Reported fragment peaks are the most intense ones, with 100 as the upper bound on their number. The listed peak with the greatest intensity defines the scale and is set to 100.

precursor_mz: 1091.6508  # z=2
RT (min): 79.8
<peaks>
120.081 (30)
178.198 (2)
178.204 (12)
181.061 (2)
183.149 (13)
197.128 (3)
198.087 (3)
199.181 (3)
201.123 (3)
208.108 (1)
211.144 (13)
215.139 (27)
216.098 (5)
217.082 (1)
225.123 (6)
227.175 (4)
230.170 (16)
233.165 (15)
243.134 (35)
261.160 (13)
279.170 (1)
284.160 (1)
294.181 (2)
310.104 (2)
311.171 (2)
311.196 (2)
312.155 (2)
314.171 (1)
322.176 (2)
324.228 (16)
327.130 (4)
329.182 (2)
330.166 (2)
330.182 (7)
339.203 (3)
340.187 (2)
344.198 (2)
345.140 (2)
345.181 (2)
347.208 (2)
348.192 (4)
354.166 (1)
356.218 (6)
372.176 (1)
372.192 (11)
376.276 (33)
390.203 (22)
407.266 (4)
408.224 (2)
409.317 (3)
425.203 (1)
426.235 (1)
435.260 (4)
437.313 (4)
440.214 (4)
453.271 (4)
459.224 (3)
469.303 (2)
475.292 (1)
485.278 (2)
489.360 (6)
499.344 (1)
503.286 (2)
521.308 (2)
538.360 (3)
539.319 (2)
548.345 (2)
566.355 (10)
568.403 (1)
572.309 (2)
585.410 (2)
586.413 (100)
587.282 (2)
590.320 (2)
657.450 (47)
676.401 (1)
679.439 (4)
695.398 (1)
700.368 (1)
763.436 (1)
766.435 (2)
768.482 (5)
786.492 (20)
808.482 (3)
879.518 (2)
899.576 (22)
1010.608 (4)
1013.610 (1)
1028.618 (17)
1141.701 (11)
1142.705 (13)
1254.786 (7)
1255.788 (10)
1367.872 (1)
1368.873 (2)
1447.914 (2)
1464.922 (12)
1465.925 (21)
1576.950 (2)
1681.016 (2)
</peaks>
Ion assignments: {"y1": 376.276, "y2": 489.360, "y3": 586.413, "y4": 657.450, "y5": 786.492, "y6": 899.576, "y7": 1028.618, "y8": 1141.701, "y9": 1254.786, "y10": 1367.872, "y11": 1464.922, "b2": 243.134, "b3": 390.203, "b4": 503.286, "b5": 590.320, "y3-H2O": 568.403, "y5-H2O": 768.482, "y7-H2O": 1010.608, "b2-H2O": 225.123, "b3-H2O": 372.192, "b4-H2O": 485.278, "b5-H2O": 572.309, "b6-H2O": 700.368, "a2": 215.139, "a4": 475.292, "internal PI-CO": 183.149, "internal SQ-H2O": 198.087, "internal IL-CO": 199.181, "internal LS": 201.123, "internal PI": 211.144, "internal SQ": 216.098, "internal IL": 227.175, "internal IF-CO": 233.165, "internal IF": 261.160, "internal LSQ-H2O": 311.171, "internal LEA": 314.171, "internal PIL": 324.228, "internal LSQ": 329.182, "internal FLS-H2O": 330.182, "internal QPI": 339.203, "internal FLS": 348.192, "internal ELE-H2O": 354.166, "internal LLE": 356.218, "internal ELE": 372.176, "internal LSQP": 426.235, "internal PILL": 437.313, "internal ILLE": 469.303, "internal PILLE": 566.355, "internal PILLEL": 679.439, "imm. F": 120.081, "tag ion": 230.170, "y8 iso1": 1142.705, "y9 iso1": 1255.788, "y10 iso1": 1368.873}
Leading candidate: EIFLSQPILLELEAPLK[TMT6plex] (confidence 99%)
Modifications: a TMT 6/10/11-plex tag on K17
Chemical formula: C101[13C]4H173N20[15N]O28
Precursor mass error: +0.3 ppm
Cleavages seen: 15 of 16
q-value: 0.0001
Precursor neutral mass: 2181.287 Da
Residues the ladder does not order: E1-I2

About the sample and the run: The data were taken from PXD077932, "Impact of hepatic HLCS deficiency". Sample: Mus musculus. Conditions of this sample: run type: fraction series; material: liver; genotype: Hlcs floxed; time: 24 h fasted; tmt mix: eGFP-injected control and iCre-injected Hlcs liver knockout; fraction: 5. Protein cleavage by trypsin. Measured on Orbitrap Fusion Lumos (HCD).